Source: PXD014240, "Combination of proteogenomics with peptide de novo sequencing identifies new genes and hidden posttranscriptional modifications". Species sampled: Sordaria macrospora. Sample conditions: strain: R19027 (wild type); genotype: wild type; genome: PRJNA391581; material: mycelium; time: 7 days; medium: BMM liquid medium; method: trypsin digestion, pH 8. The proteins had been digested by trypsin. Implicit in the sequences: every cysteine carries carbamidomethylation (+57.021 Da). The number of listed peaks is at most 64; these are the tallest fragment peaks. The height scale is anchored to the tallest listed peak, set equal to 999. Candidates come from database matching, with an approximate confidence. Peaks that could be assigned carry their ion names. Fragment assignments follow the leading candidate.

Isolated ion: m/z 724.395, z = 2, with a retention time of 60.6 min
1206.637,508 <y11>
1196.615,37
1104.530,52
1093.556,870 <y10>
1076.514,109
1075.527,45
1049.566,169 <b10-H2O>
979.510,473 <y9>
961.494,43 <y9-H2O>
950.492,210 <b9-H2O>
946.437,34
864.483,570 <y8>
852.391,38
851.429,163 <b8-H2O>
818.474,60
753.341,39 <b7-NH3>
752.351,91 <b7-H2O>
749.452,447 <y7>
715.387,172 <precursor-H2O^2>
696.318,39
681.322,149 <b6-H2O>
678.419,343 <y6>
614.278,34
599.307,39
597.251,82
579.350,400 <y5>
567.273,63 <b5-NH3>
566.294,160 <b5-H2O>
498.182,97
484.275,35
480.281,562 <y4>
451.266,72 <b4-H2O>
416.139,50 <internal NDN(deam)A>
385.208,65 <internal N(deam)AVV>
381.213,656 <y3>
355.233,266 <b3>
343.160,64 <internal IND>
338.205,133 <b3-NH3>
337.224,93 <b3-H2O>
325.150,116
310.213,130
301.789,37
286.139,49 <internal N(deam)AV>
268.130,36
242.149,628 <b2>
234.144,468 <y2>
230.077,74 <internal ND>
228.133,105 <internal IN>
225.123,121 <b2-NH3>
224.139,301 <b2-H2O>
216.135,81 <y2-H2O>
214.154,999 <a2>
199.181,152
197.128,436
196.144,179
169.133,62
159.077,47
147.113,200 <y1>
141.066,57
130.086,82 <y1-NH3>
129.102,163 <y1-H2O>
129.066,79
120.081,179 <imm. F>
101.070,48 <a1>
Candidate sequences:
1. QLINDN(deam)AVVVFSK | 99%
Modified residues: deamidation on N6 | Residues the ladder does not order: Q1-L2